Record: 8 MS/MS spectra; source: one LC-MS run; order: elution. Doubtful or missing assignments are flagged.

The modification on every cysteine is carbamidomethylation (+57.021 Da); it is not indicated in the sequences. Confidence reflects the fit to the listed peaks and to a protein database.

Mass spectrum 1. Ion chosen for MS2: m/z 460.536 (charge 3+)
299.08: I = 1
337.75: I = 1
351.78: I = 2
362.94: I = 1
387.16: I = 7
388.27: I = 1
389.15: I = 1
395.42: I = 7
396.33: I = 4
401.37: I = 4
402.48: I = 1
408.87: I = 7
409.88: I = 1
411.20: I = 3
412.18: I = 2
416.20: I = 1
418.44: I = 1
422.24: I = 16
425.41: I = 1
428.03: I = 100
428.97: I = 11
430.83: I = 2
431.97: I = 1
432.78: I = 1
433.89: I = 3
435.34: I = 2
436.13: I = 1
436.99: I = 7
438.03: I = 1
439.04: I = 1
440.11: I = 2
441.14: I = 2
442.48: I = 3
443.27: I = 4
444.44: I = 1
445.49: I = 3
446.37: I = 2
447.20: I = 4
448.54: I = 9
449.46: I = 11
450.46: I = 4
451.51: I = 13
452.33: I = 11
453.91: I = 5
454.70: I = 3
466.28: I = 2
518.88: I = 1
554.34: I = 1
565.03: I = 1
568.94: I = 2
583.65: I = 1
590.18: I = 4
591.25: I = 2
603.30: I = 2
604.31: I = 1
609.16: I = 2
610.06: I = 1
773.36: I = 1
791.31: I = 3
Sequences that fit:
1. FM(+15.99)ITGGSLQDS(+79.97)K 20%
2. FM(+15.99)ITGGS(+79.97)LQDSK 5%
The peaks do not settle the modification site.
Neutral mass: 1378.586 Da
Peak assignments for the first candidate:
387.16	y(8)-H3PO4^2
411.20	y(3)-H2O
428.03	prec-H3PO4^3

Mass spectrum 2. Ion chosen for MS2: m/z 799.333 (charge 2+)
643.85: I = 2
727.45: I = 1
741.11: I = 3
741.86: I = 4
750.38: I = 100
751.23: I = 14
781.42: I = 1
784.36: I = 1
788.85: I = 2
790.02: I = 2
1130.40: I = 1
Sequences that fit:
1. SGS(+79.97)RPQSPSGDAESR 30%
2. S(+79.97)GSRPQSPSGDAESR 20%
3. SGSRPQS(+79.97)PSGDAESR 5%
The peaks do not settle the modification site.
Neutral mass: 1596.651 Da
Peak assignments for the first candidate:
750.38	prec-H3PO4^2

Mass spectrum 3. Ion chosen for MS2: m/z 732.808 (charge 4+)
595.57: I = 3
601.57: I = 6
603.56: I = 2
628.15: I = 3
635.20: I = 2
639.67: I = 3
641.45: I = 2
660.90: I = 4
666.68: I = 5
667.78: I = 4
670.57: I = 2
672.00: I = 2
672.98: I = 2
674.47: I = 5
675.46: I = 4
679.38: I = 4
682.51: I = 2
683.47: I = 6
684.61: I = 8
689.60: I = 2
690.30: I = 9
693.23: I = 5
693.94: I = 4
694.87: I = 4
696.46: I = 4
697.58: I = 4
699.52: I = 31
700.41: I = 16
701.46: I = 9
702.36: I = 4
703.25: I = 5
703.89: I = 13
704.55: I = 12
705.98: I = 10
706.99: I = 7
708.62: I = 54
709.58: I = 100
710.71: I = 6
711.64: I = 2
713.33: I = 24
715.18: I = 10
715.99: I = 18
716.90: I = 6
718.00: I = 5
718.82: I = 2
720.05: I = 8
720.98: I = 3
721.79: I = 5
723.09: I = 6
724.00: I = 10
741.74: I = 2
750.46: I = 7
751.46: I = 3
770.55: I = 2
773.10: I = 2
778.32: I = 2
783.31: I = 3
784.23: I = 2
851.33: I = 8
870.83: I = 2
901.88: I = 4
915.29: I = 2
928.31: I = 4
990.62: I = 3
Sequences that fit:
1. KGS(+79.97)LDSDNDDEKDPQHSSNATHHADK 45%
2. KGSLDS(+79.97)DNDDEKDPQHSSNATHHADK 30%
3. KGSLDSDNDDEKDPQHS(+79.97)SNATHHADK 5%
The peaks do not settle the modification site.
Neutral mass: 2927.203 Da
Peak assignments for the first candidate:
690.30	y(6)-H2O
708.62	prec-H3PO4^4
715.18	y(13)^2
783.31	b(7)

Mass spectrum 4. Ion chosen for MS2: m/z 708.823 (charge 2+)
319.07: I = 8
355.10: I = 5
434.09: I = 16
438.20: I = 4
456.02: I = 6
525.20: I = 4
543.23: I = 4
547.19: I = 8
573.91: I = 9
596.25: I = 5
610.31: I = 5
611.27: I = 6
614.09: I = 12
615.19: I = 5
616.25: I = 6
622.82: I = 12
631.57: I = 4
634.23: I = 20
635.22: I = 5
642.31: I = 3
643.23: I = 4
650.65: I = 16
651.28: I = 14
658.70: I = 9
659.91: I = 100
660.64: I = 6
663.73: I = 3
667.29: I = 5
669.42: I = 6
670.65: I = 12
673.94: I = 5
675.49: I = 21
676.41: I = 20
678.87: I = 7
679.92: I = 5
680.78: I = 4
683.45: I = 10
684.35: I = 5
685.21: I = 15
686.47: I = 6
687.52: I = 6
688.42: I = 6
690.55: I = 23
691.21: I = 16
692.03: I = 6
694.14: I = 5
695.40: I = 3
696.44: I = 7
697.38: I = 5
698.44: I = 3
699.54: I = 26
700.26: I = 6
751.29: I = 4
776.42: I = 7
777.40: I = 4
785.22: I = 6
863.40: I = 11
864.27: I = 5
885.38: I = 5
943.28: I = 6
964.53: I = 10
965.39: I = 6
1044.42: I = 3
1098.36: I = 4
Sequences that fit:
1. TAS(+79.97)LTSAASIDGSR 60%
2. TASLTS(+79.97)AASIDGSR 20%
3. TASLT(+79.97)SAASIDGSR 15%
The peaks do not settle the modification site.
Species: Mus musculus; Neutral mass: 1415.631 Da
Peak assignments for the first candidate:
319.07	y(3)
355.10	b(4)-H3PO4
434.09	y(4)
456.02	b(5)-H3PO4
543.23	b(6)-H3PO4
547.19	y(5)
573.91	y(12)-H3PO4^2
616.25	y(6)-H2O
622.82	y(12)^2
634.23	y(6)
635.22	y(6)+i
658.70	y(13)^2
659.91	prec-H3PO4^2
685.21	b(8)-H3PO4
694.14	b(7)-H2O
699.54	prec-H2O^2
776.42	y(8)
777.40	y(8)+i
863.40	y(9)
864.27	y(9)+i
885.38	b(10)-H3PO4
964.53	y(10)
1098.36	b(11)

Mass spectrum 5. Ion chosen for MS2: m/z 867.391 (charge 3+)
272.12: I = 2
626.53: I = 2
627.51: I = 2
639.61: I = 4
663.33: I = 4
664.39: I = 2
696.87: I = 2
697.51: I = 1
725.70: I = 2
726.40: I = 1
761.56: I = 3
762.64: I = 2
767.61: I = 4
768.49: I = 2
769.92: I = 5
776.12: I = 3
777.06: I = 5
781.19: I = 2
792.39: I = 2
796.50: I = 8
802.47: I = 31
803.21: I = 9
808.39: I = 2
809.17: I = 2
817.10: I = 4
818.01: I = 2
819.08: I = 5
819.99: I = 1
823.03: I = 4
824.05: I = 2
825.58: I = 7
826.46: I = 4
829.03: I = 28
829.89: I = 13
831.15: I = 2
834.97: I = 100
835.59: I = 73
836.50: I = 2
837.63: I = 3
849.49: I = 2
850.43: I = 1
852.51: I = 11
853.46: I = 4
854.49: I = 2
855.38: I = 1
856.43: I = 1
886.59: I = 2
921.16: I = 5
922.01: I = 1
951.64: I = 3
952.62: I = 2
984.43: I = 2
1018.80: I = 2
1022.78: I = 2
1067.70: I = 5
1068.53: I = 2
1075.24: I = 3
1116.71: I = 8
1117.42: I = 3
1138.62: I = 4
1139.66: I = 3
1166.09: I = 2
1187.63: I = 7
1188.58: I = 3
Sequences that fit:
1. KGS(+79.97)SEES(+79.97)VDEDRGLVPEPLPTAK 35%
2. KGS(+79.97)S(+79.97)EESVDEDRGLVPEPLPTAK 35%
3. KGSS(+79.97)EES(+79.97)VDEDRGLVPEPLPTAK 25%
The peaks do not settle the modification site.
Species: Mus musculus; Neutral mass: 2599.151 Da
Peak assignments for the first candidate:
639.61	y(12)^2
834.97	prec-H3PO4^3
835.59	y(8)-NH3
836.50	y(8)-NH3+i
852.51	y(8)
853.46	y(8)+i
951.64	y(9)
952.62	y(9)+i
1187.63	y(22)-H3PO4^2

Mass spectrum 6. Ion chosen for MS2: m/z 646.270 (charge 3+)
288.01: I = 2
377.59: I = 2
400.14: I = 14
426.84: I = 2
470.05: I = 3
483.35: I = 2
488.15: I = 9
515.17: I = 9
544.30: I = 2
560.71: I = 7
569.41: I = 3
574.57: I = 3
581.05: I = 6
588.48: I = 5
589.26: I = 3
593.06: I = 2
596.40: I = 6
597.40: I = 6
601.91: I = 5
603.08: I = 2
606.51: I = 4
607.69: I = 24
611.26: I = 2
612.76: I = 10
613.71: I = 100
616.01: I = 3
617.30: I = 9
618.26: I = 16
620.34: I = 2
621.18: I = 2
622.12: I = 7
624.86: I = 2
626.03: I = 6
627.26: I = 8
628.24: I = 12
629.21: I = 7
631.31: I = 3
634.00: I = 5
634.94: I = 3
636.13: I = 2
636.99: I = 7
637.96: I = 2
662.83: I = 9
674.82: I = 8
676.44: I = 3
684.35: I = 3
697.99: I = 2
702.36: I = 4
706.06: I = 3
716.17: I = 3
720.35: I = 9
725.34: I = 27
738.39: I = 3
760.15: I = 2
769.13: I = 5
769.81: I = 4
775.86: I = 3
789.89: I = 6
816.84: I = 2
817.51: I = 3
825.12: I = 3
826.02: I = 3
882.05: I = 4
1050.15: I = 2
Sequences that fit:
1. SSLAETLDS(+79.97)TGS(+79.97)LDPQR 80%
2. SSLAETLDST(+79.97)GS(+79.97)LDPQR 10%
3. SSLAETLDS(+79.97)T(+79.97)GSLDPQR 5%
The peaks do not settle the modification site.
Species: Mus musculus; Neutral mass: 1935.788 Da
Peak assignments for the first candidate:
288.01	b(3)
400.14	y(3)
488.15	b(5)
515.17	y(4)
560.71	y(9)^2
613.71	prec-H3PO4^3
618.26	y(10)^2
628.24	y(5)
662.83	b(13)-H3PO4^2
674.82	y(11)^2
702.36	b(7)
720.35	b(14)-H3PO4^2
725.34	y(12)^2
789.89	y(13)^2

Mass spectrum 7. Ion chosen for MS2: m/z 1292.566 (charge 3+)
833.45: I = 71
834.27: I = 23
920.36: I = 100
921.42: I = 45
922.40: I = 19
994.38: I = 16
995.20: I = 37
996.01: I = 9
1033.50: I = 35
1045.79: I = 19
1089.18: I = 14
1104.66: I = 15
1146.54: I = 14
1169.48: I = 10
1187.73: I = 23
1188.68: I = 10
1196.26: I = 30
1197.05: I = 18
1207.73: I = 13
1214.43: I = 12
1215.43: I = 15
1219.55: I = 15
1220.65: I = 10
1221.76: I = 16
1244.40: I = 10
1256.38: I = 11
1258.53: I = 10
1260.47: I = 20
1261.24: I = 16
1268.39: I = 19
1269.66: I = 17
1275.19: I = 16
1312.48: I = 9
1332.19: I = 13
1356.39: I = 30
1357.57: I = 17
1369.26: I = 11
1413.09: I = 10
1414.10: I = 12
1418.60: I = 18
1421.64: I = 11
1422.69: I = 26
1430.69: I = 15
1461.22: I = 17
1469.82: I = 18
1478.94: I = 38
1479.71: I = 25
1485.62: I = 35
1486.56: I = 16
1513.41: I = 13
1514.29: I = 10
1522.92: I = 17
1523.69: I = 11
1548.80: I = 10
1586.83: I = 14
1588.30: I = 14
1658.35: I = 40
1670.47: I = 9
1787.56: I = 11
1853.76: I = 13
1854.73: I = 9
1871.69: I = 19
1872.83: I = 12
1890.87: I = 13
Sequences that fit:
1. APS(+79.97)PEPPTEEVAAETNSTPDDLEAQDALSPETTEEK 80%
2. APSPEPPT(+79.97)EEVAAETNSTPDDLEAQDALSPETTEEK 10%
The peaks do not settle the modification site.
Species: Mus musculus; Neutral mass: 3874.676 Da
Peak assignments for the first candidate:
833.45	y(7)
834.27	y(7)+i
920.36	y(8)
921.42	y(8)+i
994.38	y(18)^2
1033.50	y(9)
1104.66	y(10)
1196.26	y(22)^2
1214.43	b(11)
1219.55	y(11)
1220.65	y(11)+i
1258.53	b(13)-H3PO4
1356.39	b(13)
1357.57	b(13)+i
1413.09	b(27)-H2O^2
1418.60	y(13)
1469.82	b(28)-H2O^2
1478.94	b(28)^2
1485.62	b(14)
1486.56	b(14)+i
1890.87	y(17)

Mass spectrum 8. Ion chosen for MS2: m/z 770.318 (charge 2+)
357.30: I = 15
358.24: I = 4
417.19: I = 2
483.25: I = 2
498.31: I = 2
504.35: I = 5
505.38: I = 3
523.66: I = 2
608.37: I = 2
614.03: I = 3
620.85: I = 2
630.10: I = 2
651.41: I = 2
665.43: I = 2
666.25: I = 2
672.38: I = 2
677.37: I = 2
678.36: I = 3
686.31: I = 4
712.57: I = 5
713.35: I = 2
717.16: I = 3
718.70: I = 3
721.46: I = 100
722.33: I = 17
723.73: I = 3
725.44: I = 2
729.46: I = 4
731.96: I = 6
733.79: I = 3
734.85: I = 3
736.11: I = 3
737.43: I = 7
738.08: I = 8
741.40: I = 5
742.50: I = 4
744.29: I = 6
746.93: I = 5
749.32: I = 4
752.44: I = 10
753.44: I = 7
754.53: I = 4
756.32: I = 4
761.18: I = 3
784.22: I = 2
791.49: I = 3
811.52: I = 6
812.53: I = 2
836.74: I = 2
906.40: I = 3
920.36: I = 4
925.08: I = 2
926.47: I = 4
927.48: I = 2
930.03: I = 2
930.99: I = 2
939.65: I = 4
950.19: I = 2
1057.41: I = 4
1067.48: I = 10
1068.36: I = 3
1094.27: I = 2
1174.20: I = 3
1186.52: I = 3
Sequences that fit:
1. S(+79.97)SVEMDCFFPLK 55%
2. SS(+79.97)VEMDCFFPLK 45%
The peaks do not settle the modification site.
Species: Mus musculus; Neutral mass: 1538.621 Da
Peak assignments for the first candidate:
357.30	y(3)
358.24	y(3)+i
483.25	b(4)
504.35	y(4)
651.41	y(5)
721.46	prec-H3PO4^2
811.52	y(6)
812.53	y(6)+i
926.47	y(7)
927.48	y(7)+i
1057.41	y(8)
1186.52	y(9)

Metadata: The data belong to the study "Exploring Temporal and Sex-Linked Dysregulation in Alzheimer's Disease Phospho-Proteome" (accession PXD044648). The biological material was derived from Mus musculus. The protease used was trypsin. Acquisition details: instrument LTQ Orbitrap Elite, fragmentation CID. Fragment tolerance: 0.5 m/z.